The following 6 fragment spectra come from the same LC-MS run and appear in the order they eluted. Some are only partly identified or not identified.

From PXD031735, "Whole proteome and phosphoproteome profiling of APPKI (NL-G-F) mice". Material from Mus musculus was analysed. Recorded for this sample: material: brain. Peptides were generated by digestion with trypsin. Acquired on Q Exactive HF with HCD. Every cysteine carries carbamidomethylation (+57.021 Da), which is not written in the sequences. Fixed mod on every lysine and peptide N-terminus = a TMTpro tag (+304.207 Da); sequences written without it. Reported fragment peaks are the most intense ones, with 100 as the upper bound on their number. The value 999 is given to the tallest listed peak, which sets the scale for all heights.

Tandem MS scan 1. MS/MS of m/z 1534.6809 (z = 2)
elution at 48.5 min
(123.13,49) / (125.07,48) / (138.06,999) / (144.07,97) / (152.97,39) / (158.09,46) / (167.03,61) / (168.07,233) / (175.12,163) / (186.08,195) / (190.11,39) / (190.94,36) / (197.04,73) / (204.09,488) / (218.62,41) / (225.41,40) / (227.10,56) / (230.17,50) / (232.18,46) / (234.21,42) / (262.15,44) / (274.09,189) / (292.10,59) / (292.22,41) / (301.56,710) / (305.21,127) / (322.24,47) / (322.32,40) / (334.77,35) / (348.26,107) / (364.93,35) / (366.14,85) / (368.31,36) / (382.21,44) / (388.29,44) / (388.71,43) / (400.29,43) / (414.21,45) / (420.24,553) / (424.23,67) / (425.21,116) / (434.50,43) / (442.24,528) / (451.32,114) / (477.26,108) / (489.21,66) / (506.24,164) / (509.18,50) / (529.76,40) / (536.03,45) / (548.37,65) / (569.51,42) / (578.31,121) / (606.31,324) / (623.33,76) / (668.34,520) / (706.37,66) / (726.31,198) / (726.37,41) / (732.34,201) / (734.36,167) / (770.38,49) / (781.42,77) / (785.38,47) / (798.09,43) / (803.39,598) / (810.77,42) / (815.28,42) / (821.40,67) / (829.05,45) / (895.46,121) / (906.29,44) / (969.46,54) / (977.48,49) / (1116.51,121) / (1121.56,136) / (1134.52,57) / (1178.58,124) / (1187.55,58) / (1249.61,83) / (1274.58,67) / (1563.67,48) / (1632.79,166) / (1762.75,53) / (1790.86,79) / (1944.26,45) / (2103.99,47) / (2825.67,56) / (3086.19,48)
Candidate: DGEQSPSEAS[+79.9663]PSAQAGPENIPEPM[+15.9949]SR
Assignment confidence: medium
Other candidates: DGEQSPS[+79.9663]EASPSAQAGPENIPEPM[+15.9949]SR - very low; DGEQSPSEASPS[+79.9663]AQAGPENIPEPM[+15.9949]SR - very low
The site of the modification is ambiguous.
Peak identities for the leading candidate: 158.09 [y1-NH3], 175.12 [y1], 262.15 [y2], 305.21 [tag ion], 420.24 [b1], 442.24 [y4-CH4SO], 477.26 [b2], 489.21 [y4-NH3], 506.24 [y4], 578.31 [a3], 606.31 [b3], 668.34 [y6-CH4SO], 706.37 [a4], 732.34 [y6], 734.36 [b4], 781.42 [y7-CH4SO], 803.39 [b5-H2O], 821.40 [b5], 895.46 [y8-CH4SO], 1116.51 [b8-H2O], 1121.56 [y10-CH4SO], 1134.52 [b8], 1178.58 [y11-CH4SO], 1187.55 [b9-H2O], 1249.61 [y12-CH4SO], 1274.58 [b10-H3PO4], 1632.79 [y16-CH4SO]

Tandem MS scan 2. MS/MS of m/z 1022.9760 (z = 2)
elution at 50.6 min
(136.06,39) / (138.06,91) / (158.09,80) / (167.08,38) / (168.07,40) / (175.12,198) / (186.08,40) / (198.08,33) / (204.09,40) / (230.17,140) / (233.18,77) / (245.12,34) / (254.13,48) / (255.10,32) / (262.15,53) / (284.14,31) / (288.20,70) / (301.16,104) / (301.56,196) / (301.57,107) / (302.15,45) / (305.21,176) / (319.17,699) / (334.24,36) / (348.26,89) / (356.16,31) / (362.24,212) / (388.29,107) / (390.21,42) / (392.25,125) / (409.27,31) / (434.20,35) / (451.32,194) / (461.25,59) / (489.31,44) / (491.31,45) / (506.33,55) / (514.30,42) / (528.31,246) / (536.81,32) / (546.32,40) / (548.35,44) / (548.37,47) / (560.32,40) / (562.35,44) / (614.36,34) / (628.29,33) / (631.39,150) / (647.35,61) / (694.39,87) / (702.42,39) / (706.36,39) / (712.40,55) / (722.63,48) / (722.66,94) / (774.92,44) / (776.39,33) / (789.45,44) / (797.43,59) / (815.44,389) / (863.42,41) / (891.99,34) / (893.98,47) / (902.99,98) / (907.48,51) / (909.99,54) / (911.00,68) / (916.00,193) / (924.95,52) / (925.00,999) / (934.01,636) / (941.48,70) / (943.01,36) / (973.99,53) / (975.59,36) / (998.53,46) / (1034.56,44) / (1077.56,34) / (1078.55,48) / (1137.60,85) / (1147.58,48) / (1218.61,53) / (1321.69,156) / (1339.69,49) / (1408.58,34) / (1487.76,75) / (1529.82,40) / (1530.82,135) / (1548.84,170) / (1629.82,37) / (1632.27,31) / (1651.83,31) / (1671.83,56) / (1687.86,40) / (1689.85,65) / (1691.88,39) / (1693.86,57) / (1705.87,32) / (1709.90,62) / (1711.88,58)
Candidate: GPS[+79.9663]PSPVGS[+79.9663]PASVAQSR
Assignment confidence: medium
Other candidates: GPSPS[+79.9663]PVGS[+79.9663]PASVAQSR - very low
The site of the modification is ambiguous.
Peak identities for the leading candidate: 158.09 [y1-NH3], 175.12 [y1], 245.12 [y2-NH3], 262.15 [y2], 305.21 [tag ion], 334.24 [a1], 362.24 [b1], 390.21 [y3], 461.25 [y4], 528.31 [b3-H3PO4], 560.32 [y5], 647.35 [y6], 712.40 [b5-H3PO4], 797.43 [y8-H2O], 815.44 [y8], 941.48 [y10-H3PO4], 973.99 [precursor-H3PO4++], 1137.60 [y12-H3PO4], 1321.69 [y14-H3PO4]

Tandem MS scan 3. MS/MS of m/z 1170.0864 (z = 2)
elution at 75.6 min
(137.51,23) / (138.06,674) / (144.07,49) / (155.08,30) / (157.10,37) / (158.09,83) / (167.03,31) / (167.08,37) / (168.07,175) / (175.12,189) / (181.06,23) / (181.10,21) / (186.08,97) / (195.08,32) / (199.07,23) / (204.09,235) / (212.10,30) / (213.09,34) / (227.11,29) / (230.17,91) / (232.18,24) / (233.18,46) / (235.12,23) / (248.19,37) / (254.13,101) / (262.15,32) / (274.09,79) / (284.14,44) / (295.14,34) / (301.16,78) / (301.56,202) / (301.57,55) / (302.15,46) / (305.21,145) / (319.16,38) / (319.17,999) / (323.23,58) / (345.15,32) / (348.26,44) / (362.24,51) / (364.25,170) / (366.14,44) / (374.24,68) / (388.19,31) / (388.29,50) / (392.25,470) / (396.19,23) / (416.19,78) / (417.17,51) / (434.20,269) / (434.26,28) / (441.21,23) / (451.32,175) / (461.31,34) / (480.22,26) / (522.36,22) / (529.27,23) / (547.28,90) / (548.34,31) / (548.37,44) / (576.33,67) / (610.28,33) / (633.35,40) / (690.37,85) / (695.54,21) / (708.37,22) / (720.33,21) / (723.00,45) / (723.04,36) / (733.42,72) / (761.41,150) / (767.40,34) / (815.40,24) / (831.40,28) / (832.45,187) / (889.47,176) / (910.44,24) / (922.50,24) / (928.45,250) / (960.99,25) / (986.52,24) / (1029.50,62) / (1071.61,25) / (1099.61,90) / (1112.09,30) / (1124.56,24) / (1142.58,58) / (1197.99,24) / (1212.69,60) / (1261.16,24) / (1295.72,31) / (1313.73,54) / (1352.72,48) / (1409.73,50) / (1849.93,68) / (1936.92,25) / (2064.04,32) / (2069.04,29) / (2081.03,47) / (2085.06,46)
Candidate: SPSGGAAGPLLTPS[+79.9663]QSLDGSR
Assignment confidence: low
Other candidates: SPSGGAAGPLLTPSQS[+79.9663]LDGSR - low
The site of the modification is ambiguous.
Peak identities for the leading candidate: 155.08 [int GP], 158.09 [y1-NH3], 175.12 [y1], 262.15 [y2], 301.16 [y3-H2O], 302.15 [y3-NH3], 305.21 [tag ion], 319.17 [y3], 364.25 [a1], 392.25 [b1], 416.19 [y4-H2O], 417.17 [y4-NH3], 434.20 [y4], 441.21 [int PSGGAA], 461.31 [a2], 529.27 [y5-H2O], 547.28 [y5], 548.34 [a3], 576.33 [b3], 633.35 [b4], 690.37 [b5], 733.42 [a6], 761.41 [b6], 831.40 [y8-H3PO4], 832.45 [b7], 889.47 [b8], 928.45 [y9-H3PO4], 986.52 [b9], 1029.50 [y10-H3PO4], 1071.61 [a10], 1099.61 [b10], 1142.58 [y11-H3PO4], 1212.69 [b11], 1295.72 [b12-H2O], 1313.73 [b12], 1352.72 [y13-H3PO4], 1409.73 [y14-H3PO4], 1849.93 [y20-H3PO4]

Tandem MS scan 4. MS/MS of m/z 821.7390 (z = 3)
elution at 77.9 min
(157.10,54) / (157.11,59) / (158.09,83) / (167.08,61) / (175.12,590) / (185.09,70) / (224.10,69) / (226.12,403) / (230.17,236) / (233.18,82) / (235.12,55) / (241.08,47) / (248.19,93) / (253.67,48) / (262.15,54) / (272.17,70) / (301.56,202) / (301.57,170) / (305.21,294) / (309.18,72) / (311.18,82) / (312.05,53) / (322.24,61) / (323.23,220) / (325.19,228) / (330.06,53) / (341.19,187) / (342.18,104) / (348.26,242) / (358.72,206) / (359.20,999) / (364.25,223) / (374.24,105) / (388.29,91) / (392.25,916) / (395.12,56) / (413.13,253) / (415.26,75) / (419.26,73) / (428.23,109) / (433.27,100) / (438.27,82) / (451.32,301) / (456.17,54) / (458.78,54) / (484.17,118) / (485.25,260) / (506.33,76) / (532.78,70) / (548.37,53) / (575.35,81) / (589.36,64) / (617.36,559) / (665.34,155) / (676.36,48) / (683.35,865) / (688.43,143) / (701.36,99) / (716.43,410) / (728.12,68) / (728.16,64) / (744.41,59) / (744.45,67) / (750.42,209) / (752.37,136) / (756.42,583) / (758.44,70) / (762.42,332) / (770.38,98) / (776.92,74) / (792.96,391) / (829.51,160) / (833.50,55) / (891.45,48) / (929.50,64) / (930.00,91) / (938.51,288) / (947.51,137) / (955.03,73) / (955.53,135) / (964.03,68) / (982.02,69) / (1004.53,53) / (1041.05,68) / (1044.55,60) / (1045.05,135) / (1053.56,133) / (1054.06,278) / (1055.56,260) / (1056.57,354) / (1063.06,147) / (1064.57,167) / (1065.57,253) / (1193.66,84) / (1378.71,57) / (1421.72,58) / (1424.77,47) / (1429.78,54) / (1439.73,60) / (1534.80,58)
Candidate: SPQVLSSSLGVRS[+79.9663]PTGS[+79.9663]PSR
Assignment confidence: medium
Other candidates: SPQVLSS[+79.9663]SLGVRSPTGS[+79.9663]PSR - very low; SPQVLSSS[+79.9663]LGVRSPTGS[+79.9663]PSR - very low
The site of the modification is ambiguous.
Peak identities for the leading candidate: 157.11 [y1-H2O], 158.09 [y1-NH3], 175.12 [y1], 262.15 [y2], 305.21 [tag ion], 325.19 [int PQV], 341.19 [y3-H2O], 342.18 [y3-NH3], 359.20 [y3], 364.25 [a1], 392.25 [b1], 428.23 [y4-H3PO4], 438.27 [int PQVL], 485.25 [y5-H3PO4], 589.36 [a3], 617.36 [b3], 683.35 [y7-H3PO4], 688.43 [a4], 716.43 [b4], 758.44 [b12++], 792.96 [b13-H3PO4++], 829.51 [b5]

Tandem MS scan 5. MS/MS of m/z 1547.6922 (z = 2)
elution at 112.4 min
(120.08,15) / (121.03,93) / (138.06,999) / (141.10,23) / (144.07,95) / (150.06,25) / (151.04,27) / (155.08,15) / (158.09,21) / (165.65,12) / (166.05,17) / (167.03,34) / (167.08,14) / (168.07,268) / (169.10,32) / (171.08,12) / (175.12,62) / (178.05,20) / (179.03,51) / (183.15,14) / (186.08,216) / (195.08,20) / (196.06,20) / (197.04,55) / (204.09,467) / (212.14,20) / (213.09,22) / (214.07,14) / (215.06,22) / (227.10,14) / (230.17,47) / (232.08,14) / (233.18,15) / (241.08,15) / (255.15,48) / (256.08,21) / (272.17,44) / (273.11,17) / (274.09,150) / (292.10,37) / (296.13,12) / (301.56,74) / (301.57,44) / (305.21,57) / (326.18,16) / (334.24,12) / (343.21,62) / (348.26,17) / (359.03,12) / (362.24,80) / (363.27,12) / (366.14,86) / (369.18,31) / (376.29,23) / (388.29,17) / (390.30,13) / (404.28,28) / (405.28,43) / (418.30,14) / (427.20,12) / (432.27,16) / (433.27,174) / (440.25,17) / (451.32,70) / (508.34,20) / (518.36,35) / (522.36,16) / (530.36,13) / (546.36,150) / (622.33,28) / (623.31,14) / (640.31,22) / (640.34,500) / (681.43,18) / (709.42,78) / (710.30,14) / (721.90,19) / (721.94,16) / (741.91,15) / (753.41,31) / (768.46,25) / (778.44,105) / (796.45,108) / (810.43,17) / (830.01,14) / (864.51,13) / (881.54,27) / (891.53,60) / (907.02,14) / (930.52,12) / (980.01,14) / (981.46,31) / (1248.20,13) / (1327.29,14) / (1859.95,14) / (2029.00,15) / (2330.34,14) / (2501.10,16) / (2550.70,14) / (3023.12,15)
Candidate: GAIYSIPIS[+79.9663]EDGGGGSST[+79.9663]PEDPAEAPR
Assignment confidence: very low
Other candidates: GAIYSIPISEDGGGGSS[+79.9663]T[+79.9663]PEDPAEAPR - very low; GAIYSIPISEDGGGGS[+79.9663]ST[+79.9663]PEDPAEAPR - very low; GAIYSIPIS[+79.9663]EDGGGGSS[+79.9663]TPEDPAEAPR - very low
The site of the modification is ambiguous.
Peak identities for the leading candidate: 158.09 [y1-NH3], 175.12 [y1], 255.15 [y2-NH3], 272.17 [y2], 305.21 [tag ion], 326.18 [y3-NH3], 334.24 [a1], 343.21 [y3], 362.24 [b1], 369.18 [int PAEA], 405.28 [a2], 433.27 [b2], 518.36 [a3], 546.36 [b3], 622.33 [y6-H2O], 623.31 [y6-NH3], 640.34 [y6], 681.43 [a4], 709.42 [b4], 768.46 [a5], 778.44 [b5-H2O], 796.45 [b5], 891.53 [b6-H2O], 981.46 [y9]

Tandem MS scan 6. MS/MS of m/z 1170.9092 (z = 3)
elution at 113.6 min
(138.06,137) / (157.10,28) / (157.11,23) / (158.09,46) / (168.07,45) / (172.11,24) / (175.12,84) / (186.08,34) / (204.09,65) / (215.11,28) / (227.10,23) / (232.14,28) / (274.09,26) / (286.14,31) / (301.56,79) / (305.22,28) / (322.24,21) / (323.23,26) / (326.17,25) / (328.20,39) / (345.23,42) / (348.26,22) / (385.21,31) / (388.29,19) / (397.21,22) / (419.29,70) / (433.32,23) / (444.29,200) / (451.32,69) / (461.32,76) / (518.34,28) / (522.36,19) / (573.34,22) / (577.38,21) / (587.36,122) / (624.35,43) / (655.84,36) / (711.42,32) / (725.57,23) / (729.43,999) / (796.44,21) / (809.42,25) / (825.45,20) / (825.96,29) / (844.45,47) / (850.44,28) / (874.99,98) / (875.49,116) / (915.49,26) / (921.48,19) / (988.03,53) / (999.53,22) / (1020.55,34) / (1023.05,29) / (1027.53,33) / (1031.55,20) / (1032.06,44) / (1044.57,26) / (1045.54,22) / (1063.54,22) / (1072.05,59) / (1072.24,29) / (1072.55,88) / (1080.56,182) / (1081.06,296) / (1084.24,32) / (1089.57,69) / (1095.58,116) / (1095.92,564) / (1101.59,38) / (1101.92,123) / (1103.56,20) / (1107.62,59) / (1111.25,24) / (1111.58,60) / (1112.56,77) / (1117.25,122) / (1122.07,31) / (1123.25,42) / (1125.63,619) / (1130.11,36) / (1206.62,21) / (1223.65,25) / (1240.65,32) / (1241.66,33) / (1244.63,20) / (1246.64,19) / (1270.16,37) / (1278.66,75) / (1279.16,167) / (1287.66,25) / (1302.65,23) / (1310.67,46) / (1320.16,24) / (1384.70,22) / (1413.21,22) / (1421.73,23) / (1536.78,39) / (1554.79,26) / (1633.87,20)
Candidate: RGS[+79.9663]M[+15.9949]NNEM[+15.9949]LSPEVGPVRDPLADGVEVLGR
Assignment confidence: medium
Other candidates: RGSM[+15.9949]NNEM[+15.9949]LS[+79.9663]PEVGPVRDPLADGVEVLGR - very low
The site of the modification is ambiguous.
Peak identities for the leading candidate: 157.10 [int VG], 157.11 [y1-H2O], 158.09 [y1-NH3], 175.12 [y1], 215.11 [y2-NH3], 227.10 [int PE], 232.14 [y2], 286.14 [int EVG], 305.22 [tag ion], 326.17 [int PEV], 328.20 [y3-NH3], 345.23 [y3], 385.21 [int GVEV], 397.21 [int DPLA], 433.32 [a1], 444.29 [y4], 461.32 [b1], 518.34 [b2], 573.34 [y5], 587.36 [b3-H3PO4], 711.42 [y7-H2O], 729.43 [y7], 825.45 [y16++], 825.96 [y16++ 13C], 844.45 [y8], 874.99 [y17++], 875.49 [y17++ 13C], 915.49 [y9], 988.03 [y19++], 1023.05 [y20-NH3++], 1031.55 [y20++], 1032.06 [y20++ 13C], 1107.62 [y11-H2O], 1125.63 [y11], 1240.65 [y12], 1241.66 [y12 13C]